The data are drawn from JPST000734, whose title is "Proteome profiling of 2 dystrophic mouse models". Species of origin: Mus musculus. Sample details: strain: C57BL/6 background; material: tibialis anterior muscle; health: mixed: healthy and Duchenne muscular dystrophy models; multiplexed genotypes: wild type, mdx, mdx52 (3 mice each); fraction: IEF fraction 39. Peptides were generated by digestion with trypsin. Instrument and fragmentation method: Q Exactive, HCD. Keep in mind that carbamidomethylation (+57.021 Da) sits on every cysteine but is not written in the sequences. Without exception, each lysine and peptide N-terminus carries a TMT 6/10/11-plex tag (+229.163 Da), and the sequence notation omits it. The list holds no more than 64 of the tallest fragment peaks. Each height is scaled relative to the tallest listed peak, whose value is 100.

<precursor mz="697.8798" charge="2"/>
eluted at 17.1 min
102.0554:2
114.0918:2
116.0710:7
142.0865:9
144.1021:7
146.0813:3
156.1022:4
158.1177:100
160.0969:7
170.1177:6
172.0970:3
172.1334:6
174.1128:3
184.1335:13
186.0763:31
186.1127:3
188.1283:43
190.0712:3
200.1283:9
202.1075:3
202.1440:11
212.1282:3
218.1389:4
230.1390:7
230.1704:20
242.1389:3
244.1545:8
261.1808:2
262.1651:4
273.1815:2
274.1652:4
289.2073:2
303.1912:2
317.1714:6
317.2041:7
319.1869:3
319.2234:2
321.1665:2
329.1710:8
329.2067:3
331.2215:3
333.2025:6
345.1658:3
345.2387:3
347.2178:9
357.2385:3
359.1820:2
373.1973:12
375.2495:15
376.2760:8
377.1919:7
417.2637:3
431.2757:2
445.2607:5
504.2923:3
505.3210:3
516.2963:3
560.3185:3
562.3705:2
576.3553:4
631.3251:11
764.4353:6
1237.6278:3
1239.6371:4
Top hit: SQADSTAEK [probable, 90%]
PTMs: only the fixed ones
Chemical formula: C52[13C]8H101N13[15N]2O22
Calculated monoisotopic mass: 1393.7455 Da
Precursor error: -0.3 ppm
From protein: Protein phosphatase 1 regulatory subunit 12B (Ppp1r12b, Q8BG95)
Residues: 560-568
Taxon: Mus musculus
Residues the ladder does not order: S5-T6
Peak identities: y1 (376.2760) | y2 (505.3210) | y3 (576.3553) | y5 (764.4353) | b1 (317.2041) | b2 (445.2607) | b3 (516.2963) | b4 (631.3251) | a1 (289.2073) | a2 (417.2637) | imm(E) (102.0554) | intact tag (230.1704)